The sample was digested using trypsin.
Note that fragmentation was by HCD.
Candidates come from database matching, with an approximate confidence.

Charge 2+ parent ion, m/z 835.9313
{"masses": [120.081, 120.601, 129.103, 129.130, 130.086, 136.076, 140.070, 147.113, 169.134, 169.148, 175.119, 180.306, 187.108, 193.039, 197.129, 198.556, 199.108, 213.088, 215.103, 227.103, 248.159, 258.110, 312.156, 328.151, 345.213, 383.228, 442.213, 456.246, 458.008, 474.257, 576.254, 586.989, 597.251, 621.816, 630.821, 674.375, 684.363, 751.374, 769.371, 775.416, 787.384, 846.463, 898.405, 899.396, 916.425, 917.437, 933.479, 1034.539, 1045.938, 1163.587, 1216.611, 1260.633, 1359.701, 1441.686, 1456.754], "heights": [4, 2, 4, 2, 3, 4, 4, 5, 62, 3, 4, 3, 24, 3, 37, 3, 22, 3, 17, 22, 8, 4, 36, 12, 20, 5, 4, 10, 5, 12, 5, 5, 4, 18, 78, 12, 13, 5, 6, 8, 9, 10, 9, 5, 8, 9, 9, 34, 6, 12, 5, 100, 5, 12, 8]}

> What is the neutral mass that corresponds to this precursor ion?
Evaluating 2 × (m/z − 1.00728) gives 1669.848 Da.

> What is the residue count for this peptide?
Residue count: 16.

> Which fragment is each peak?
- y12, 1260.633
- y12++, 630.821
- int. VP-CO, 169.134
- int. VP, 197.129
- b3, 312.156
- y10, 1034.539
- a2, 187.108
- int. PT, 199.108
- int. PE, 227.103
- y3, 345.213
- y12-H2O++, 621.816
- b2, 215.103
- int. PET, 328.151
- y11, 1163.587
- y4, 474.257
- y6, 674.375
- y8, 846.463
- y4-H2O, 456.246
- y9, 933.479
- y14, 1456.754
- y2, 248.159
- y7, 775.416
- y1, 147.113
- y13, 1359.701
- y1-H2O, 129.103
- y1-NH3, 130.086

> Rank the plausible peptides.
1. DVPVPETSATTVEPTK | 99%

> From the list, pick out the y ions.
y1, y2, y3, y4, y6, y7, y8, y9, y10, y11, y12, y13 and y14.